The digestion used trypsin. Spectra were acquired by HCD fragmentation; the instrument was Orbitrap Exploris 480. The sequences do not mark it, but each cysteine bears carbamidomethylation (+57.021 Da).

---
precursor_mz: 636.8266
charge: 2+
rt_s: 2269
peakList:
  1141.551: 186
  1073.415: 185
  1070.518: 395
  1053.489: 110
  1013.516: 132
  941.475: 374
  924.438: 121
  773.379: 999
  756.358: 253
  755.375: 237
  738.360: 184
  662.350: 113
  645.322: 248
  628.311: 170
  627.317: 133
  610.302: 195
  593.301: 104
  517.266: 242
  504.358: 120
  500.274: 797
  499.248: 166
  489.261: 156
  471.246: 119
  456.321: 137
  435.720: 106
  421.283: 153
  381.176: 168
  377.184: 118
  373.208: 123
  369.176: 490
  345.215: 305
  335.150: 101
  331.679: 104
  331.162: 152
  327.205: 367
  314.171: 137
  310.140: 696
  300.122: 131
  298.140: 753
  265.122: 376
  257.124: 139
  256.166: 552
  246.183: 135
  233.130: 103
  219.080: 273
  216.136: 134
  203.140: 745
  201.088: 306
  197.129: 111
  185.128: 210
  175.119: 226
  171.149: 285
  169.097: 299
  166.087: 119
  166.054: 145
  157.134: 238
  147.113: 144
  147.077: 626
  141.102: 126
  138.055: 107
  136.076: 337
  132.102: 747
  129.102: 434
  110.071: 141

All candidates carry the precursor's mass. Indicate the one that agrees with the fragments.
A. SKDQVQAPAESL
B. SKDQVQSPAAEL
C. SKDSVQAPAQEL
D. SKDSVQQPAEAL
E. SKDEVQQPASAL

The answer is D. Matches among the b and y ions: 5 for A, 10 for B, 7 for C, 14 for D and 7 for E.

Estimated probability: 99%
Annotation: 132.102: y1+, 185.128: y2-H2O+, 203.140: y2+, 216.136: b2+, 298.140: internal-PAE, 314.171: y3-H2O+, 331.162: b3+, 369.176: internal-PAEA, 435.720: b8++, 471.246: b9++, 499.248: b5-H2O+, 500.274: y5+, 517.266: b5+, 593.301: y11++, 627.317: b6-H2O+, 628.311: p-NH3++, 645.322: b6+, 755.375: b7-H2O+, 756.358: b7-NH3+, 773.379: b7+, 924.438: b9-NH3+, 941.475: b9+, 1053.489: b10-NH3+, 1070.518: b10+, 1141.551: b11+